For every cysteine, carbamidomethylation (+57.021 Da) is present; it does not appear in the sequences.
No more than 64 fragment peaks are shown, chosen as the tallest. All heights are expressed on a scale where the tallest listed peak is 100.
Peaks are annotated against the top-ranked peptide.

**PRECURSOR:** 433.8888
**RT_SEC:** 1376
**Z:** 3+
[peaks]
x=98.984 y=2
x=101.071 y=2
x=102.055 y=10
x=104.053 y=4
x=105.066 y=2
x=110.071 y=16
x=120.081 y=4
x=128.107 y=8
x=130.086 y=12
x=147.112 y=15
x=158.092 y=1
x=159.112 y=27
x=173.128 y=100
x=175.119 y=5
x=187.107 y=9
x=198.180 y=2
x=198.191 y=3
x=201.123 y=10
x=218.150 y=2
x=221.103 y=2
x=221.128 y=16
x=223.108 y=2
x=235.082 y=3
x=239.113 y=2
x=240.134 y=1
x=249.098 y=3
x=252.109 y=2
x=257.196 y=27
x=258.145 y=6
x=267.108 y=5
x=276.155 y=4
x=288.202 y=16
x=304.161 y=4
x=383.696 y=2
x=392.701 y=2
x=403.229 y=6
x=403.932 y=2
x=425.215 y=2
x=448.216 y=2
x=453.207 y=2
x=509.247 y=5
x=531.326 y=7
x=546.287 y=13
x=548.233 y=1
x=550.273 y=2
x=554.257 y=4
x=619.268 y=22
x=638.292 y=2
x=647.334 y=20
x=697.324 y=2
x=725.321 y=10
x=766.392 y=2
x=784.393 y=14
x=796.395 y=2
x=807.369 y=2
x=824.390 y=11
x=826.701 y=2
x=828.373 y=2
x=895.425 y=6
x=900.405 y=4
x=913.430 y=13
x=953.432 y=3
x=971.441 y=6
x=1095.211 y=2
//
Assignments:
| m/z | ion |
|---|---|
| 102.055 | imm. E |
| 110.071 | imm. H |
| 130.086 | y(1)-NH3+ |
| 147.112 | y(1)+ |
| 159.112 | int SV-CO |
| 173.128 | a(2)+ |
| 187.107 | int SV |
| 201.123 | b(2)+ |
| 221.103 | int HT-H2O |
| 239.113 | int HT |
| 249.098 | int EH-H2O |
| 258.145 | y(2)-H2O+ |
| 267.108 | int EH |
| 276.155 | y(2)+ |
| 383.696 | y(7)-H2O++ |
| 392.701 | y(7)++ |
| 448.216 | y(8)-H2O++ |
| 453.207 | int SVEH |
| 546.287 | y(5)+ |
| 550.273 | y(10)++ |
| 647.334 | y(6)+ |
| 784.393 | y(7)+ |
| 895.425 | y(8)-H2O+ |
| 913.430 | y(8)+ |
Candidates, best first:
  SISVEHTGNVEK, 0.99
PTMs: none | Elemental formula: C54H90N16O21 | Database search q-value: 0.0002 | Precursor neutral mass: 1298.645 Da

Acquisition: Derived from Schistosoma mansoni. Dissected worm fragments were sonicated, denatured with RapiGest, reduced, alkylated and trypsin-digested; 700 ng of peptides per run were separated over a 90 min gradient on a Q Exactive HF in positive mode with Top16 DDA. Sample details: material: esophageal fragment of adult worm; time: adult, 45 days after mouse infection. The enzyme used for digestion was trypsin. MS/MS acquired on Q Exactive HF.